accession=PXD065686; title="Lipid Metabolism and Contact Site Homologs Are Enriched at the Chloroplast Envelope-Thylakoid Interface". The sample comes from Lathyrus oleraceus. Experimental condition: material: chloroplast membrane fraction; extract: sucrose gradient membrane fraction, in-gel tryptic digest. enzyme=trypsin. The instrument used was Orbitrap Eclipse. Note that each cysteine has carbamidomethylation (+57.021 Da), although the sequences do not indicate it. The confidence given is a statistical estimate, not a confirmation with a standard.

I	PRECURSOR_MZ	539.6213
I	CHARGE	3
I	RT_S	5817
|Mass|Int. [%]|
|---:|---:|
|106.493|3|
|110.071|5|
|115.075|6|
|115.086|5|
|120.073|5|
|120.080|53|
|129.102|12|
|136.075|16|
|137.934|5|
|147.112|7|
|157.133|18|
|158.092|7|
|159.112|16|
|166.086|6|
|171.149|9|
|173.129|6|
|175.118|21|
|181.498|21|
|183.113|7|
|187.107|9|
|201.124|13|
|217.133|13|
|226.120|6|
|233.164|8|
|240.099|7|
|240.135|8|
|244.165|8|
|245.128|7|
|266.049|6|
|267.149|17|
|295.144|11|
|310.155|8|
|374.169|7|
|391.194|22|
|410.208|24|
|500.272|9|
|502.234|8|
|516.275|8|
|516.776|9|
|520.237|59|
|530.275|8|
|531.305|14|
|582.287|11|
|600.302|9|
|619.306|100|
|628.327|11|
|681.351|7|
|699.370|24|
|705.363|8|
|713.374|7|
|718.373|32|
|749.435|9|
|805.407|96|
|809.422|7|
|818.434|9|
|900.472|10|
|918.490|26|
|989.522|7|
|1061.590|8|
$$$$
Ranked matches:
#1 VSALEQALSVVESER, probability 99%
Elemental formula: C68H117N19O26
Monoisotopic mass: 1615.8417 Da
Matched intensity: 56%
Cleavages seen: 10 of 14
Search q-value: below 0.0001
From protein: Uncharacterized protein (KIW84_063855, A0A9D4WAY4)
Location: 235-249
Protein's organism: Pisum sativum
Order not shown by the fragments: V1-S2, A3-E5, S13-E14
Annotation: 175.118 is y1, 391.194 is y3, 520.237 is y4, 619.306 is y5, 310.155 is y5^2, 718.373 is y6, 805.407 is y7, 918.490 is y8, 989.522 is y9, 187.107 is b2, 500.272 is b5, 628.327 is b6, 699.370 is b7, 158.092 is y1-NH3, 374.169 is y3-NH3, 900.472 is y8-H2O, 240.135 is b3-H2O, 681.351 is b7-H2O, 159.112 is a2, 173.129 is LS-CO internal, 183.113 is LS-H2O internal, 201.124 is LS internal